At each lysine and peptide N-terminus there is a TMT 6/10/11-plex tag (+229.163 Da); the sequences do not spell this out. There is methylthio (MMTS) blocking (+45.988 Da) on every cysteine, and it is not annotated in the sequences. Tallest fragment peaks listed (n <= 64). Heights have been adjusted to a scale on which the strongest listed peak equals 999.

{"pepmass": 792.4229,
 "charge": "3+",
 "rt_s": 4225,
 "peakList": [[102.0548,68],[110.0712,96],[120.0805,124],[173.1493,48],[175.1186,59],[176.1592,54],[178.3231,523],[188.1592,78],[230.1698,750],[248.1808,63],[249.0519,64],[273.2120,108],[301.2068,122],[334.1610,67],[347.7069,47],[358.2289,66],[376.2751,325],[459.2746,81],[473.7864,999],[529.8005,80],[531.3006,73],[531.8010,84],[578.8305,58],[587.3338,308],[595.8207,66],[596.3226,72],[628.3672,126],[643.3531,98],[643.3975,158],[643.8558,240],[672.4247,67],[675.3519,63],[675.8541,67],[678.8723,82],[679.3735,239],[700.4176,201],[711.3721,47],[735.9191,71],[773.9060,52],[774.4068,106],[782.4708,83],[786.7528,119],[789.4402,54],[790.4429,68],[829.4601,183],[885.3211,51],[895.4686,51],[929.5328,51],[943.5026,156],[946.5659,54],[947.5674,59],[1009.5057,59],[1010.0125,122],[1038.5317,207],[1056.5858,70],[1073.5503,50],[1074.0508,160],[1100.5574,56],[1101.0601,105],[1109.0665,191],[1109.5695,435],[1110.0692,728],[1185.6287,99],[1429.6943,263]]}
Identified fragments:
* 102.0548 = imm. E
* 120.0805 = imm. F
* 230.1698 = tag ion
* 273.2120 = a1
* 301.2068 = b1
* 358.2289 = b2
* 376.2751 = y1
* 459.2746 = b3
* 473.7864 = y6²⁺
* 531.3006 = y7²⁺
* 531.8010 = y7²⁺ isotope
* 587.3338 = b4
* 595.8207 = y8²⁺
* 596.3226 = y8²⁺ isotope
* 643.3975 = y4
* 672.4247 = a5
* 700.4176 = b5
* 773.9060 = y11²⁺
* 782.4708 = y5-NH3
* 786.7528 = precursor-NH3³⁺
* 829.4601 = b6
* 929.5328 = y6-NH3
* 943.5026 = b7
* 946.5659 = y6
* 947.5674 = y6 isotope
* 1056.5858 = b8
* 1185.6287 = b9
* 1429.6943 = b11
Ranked matches:
  AGTQIENIEEDFRD(-18.01)GLK [85%]
Chemical formula: C98[13C]8H169N25[15N]2O34
Calculated monoisotopic mass: 2374.2534 Da
Explained intensity: 51%
Bonds covered: 13 of 16
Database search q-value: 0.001
Organism: Mus musculus
Precursor neutral mass: 2374.247 Da
Stretches of unproven order: F12-R13, D14-L16

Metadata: Organism of origin: Mus musculus. Sample conditions: strain: C57BL/6J; material: quadriceps muscle; extract: TiO2 phosphopeptide enrichment (acetyl-lysine flow-through); sex: female; mixed groups: young, aged, aged + Corylin, pooled reference. Proteolytic enzyme: trypsin. Instrument of acquisition: Orbitrap Fusion Lumos.